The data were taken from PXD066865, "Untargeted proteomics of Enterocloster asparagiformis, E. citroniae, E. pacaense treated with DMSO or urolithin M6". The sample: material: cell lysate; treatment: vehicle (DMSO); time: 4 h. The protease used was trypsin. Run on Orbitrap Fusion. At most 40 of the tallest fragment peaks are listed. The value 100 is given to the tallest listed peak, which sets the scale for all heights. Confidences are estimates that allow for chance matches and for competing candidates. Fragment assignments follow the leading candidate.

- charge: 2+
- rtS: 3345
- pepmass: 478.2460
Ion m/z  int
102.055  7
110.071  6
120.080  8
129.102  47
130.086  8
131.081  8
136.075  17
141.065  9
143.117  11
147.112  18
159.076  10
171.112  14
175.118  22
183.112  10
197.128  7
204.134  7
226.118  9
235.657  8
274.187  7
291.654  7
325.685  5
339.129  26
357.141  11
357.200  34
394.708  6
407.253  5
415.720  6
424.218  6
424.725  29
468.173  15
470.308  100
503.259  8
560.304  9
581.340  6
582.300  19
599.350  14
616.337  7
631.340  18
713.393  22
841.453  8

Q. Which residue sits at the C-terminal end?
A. Arginine, R.

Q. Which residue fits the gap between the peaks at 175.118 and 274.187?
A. That is a gap of 99.069, so it matches valine (V) (residue mass 99.068).

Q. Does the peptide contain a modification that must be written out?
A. Yes - cyclisation to pyroglutamate on the N-terminus.

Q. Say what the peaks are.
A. 175.118: y1 +R | 274.187: y2 +V | 470.308: y4 +PV | 235.657: y4++ | 599.350: y5 +E | 357.141: b4 | 581.340: y5-H2O | 339.129: b4-H2O | 468.173: b5-H2O | 102.055: imm(E)

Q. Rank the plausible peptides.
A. (-17.03)-QSGTEPVVR
Certainty: very high, 98%
Runners-up: n/a